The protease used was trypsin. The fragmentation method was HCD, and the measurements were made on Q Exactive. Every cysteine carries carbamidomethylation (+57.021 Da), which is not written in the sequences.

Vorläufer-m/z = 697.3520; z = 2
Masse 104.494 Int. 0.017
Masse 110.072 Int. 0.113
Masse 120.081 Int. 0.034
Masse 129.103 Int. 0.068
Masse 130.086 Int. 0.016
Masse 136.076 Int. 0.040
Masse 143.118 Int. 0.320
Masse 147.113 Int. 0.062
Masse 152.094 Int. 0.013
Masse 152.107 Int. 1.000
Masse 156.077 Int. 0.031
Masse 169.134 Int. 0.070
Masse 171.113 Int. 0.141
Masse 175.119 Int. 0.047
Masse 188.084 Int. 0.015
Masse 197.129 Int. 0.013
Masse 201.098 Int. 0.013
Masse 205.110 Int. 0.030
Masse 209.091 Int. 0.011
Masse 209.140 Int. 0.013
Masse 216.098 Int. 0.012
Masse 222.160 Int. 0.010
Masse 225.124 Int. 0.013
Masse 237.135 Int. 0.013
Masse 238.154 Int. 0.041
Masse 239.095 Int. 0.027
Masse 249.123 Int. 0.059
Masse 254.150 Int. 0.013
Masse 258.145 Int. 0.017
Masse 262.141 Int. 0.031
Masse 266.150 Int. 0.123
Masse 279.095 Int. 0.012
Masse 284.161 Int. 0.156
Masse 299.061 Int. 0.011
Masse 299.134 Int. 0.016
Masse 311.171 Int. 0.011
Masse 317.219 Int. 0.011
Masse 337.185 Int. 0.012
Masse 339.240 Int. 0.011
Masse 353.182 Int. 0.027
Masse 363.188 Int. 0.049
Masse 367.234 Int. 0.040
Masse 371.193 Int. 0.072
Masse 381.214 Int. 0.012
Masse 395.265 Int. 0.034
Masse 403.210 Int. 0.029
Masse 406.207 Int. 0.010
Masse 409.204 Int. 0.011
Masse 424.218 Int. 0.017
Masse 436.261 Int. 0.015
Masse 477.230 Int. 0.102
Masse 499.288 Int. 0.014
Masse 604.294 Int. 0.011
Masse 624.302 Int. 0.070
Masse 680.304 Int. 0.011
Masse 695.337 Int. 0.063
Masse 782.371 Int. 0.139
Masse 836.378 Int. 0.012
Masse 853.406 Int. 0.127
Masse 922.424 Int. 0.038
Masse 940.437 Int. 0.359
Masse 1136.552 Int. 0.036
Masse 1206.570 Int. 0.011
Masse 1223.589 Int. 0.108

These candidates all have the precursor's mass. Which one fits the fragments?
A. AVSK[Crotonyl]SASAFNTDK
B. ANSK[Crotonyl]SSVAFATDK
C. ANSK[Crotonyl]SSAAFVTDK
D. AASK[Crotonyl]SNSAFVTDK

AVSK[Crotonyl]SASAFNTDK, candidate A. b and y ion matches: 13 for A, 4 for B, 4 for C and 4 for D.

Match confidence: fairly confident, 90%
Fragment ions: 147.113 = y1 | 262.141 = y2 | 363.188 = y3 | 477.230 = y4 | 624.302 = y5 | 695.337 = y6 | 782.371 = y7 | 853.406 = y8 | 940.437 = y9 | 1136.552 = y10 | 1223.589 = y11 | 171.113 = b2 | 258.145 = b3 | 129.103 = y1-H2O | 130.086 = y1-NH3 | 836.378 = y8-NH3 | 922.424 = y9-H2O | 1206.570 = y11-NH3 | 143.118 = a2 | 216.098 = int NT | 266.150 = int SK[Crotonyl]-H2O | 284.161 = int SK[Crotonyl] | 353.182 = int SK[Crotonyl]S-H2O | 371.193 = int SK[Crotonyl]S | 120.081 = immonium F